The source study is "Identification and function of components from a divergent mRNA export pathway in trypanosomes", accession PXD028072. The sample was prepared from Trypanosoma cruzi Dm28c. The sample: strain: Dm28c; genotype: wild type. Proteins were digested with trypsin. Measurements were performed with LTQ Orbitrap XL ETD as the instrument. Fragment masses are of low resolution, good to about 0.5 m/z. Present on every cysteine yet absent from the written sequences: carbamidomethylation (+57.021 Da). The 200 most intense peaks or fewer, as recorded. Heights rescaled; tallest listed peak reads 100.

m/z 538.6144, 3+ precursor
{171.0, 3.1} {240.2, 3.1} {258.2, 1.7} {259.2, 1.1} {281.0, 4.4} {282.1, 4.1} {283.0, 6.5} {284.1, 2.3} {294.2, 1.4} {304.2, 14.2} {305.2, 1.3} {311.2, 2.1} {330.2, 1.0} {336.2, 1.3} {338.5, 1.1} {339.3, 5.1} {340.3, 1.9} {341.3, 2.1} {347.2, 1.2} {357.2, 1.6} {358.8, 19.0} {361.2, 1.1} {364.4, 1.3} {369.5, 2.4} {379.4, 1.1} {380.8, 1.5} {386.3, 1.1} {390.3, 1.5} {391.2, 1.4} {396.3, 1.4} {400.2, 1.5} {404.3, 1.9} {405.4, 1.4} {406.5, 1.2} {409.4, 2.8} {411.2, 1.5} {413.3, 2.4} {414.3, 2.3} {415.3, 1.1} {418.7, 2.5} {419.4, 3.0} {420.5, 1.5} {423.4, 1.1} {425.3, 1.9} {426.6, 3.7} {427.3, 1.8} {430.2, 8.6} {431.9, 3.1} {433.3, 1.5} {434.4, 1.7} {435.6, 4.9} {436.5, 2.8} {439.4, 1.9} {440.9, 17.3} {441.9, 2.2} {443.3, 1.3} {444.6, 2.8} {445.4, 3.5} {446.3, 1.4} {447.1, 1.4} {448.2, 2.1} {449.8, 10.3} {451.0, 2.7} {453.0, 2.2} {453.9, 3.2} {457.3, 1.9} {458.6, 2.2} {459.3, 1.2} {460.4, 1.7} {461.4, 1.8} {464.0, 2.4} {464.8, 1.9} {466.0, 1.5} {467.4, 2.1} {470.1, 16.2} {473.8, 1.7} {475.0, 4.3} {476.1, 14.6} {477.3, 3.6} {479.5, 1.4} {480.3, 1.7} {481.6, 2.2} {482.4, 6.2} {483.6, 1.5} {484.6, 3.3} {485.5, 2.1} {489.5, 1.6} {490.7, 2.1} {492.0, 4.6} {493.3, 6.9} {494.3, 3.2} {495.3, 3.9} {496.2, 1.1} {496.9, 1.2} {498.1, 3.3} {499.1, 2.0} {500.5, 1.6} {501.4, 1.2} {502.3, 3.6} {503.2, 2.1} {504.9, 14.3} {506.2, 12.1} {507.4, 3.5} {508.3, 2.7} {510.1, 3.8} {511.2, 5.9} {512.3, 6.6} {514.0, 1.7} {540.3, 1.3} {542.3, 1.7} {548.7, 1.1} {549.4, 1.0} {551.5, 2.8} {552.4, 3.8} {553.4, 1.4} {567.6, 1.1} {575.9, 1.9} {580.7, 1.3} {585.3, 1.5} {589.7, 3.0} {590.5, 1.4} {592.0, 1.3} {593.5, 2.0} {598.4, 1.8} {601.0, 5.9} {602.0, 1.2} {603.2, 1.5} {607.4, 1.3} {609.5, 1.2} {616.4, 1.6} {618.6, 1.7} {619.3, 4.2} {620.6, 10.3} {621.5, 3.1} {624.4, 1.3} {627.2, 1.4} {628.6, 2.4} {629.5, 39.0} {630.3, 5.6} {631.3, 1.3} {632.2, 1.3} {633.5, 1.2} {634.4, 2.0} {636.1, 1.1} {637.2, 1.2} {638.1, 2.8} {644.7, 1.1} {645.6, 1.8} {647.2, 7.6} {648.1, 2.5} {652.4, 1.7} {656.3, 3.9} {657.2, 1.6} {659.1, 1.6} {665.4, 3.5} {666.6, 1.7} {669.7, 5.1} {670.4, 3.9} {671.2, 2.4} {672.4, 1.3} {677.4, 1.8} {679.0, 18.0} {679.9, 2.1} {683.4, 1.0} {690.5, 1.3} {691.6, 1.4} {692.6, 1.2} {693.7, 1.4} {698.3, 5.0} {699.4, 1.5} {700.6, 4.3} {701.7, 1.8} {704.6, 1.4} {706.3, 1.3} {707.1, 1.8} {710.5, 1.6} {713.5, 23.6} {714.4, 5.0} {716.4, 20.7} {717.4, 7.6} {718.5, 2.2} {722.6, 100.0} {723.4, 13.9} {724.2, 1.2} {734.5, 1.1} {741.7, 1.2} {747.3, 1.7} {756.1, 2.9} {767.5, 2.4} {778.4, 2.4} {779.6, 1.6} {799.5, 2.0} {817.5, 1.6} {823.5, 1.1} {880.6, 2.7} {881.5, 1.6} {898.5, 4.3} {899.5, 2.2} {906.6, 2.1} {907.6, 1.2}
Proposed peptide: GLSVGVHFTPTVDER (high, 99%)
Formula: C71H112N20O23
Calculated monoisotopic mass: 1612.8209 Da
Mass error: +0.3 ppm
Bond coverage: 6 of 14
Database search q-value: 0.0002
Protein's organism: Trypanosoma cruzi
Precursor neutral mass: 1612.821 Da
Peak assignments:
m/z 304.2: y2 +ER
m/z 619.3: y5 +TVD
m/z 716.4: y6 +P
m/z 358.8: y6++
m/z 629.5: y11++
m/z 679.0: y12++ +V
m/z 722.6: y13++ +S
m/z 898.5: b9
m/z 449.8: b9++
m/z 620.6: y11-H2O++
m/z 713.5: y13-H2O++
m/z 476.1: y13-H2O+++
m/z 440.9: b9-H2O++
m/z 717.4: y6 isotope
m/z 899.5: b9 isotope